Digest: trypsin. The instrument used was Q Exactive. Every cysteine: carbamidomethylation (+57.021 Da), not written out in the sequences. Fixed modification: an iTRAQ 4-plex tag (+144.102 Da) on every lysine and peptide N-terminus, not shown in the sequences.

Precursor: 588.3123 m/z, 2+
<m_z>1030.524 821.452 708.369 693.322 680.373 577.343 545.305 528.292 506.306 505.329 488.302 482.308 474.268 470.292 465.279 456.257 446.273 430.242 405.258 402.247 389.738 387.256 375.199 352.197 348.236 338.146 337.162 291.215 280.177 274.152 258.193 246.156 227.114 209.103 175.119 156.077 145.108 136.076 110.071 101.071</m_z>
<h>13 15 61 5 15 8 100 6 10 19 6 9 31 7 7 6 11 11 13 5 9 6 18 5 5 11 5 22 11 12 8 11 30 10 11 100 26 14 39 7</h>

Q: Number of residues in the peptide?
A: Its length is 9 residues.

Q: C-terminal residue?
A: Histidine, symbol H.

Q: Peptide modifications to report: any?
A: The answer is no.

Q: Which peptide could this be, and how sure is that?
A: ETVAYLQAH, probability 0.99

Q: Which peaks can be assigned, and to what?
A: 156.077 [y1] | 227.114 [y2] | 274.152 [b1] | 375.199 [b2] | 474.268 [b3] | 545.305 [b4] | 708.369 [b5] | 821.452 [b6] | 209.103 [y2-H2O] | 337.162 [y3-H2O] | 338.146 [y3-NH3] | 456.257 [b3-H2O] | 246.156 [a1] | 446.273 [a3] | 680.373 [a5] | 101.071 [immonium Q] | 110.071 [immonium H] | 136.076 [immonium Y] | 145.108 [intact tag]

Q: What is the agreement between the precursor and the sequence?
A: Calculated m/z: 588.3125; error: -0.3 ppm.

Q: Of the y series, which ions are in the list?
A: y1 and y2.

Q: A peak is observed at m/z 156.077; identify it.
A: m/z 156.077 represents y1, namely the last residue (H), charge 1+.

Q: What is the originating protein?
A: Rho GTPase-activating protein 1 (Arhgap1, Q5FWK3), residues 265 to 273.